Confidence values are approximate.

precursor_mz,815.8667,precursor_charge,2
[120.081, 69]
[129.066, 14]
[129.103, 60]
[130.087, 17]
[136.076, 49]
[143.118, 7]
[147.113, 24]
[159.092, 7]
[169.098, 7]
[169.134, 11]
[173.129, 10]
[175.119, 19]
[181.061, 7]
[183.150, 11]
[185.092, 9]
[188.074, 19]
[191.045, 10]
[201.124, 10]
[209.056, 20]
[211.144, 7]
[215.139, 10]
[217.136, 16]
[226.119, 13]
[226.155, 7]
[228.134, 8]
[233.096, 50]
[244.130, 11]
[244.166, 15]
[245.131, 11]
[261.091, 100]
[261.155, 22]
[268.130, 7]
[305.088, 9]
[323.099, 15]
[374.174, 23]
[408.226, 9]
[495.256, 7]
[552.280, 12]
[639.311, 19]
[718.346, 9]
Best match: MEIMEMNLSGSFNK, 0.99
Modifications: none
Chemical formula: C68H111N17O23S3
Theoretical neutral mass: 1629.7201 Da
Error: -0.8 ppm
Matched intensity: 63%
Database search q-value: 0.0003
Protein match: Lipoprotein (TDE_2188, Q73KM9)
Location: 421-434
Taxon: Treponema denticola
Measured neutral mass: 1629.719 Da
Order not fixed by the main ion series: M1-E2, M4-L8
What each peak is: F immonium 120.081; y(1)-H2O 129.103; y(1)-NH3 130.087; y(1) 147.113; int. LS-CO 173.129; int. LS 201.124; int. IM-CO 217.136; int. NL 228.134; a(2) 233.096; y(2)-NH3 244.130; int. IM 245.131; b(2) 261.091; y(2) 261.155; b(3) 374.174; y(3) 408.226; y(4) 495.256; y(5) 552.280; y(6) 639.311

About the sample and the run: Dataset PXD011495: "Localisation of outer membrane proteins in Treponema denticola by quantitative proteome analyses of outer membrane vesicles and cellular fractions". The sample under study is from Treponema denticola ATCC 35405. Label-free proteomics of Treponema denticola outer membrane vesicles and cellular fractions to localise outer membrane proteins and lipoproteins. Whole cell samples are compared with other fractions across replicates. Recorded for this sample: strain: ATCC 35405. The proteins were cleaved with trypsin. Fragmentation: HCD; instrument: Q Exactive.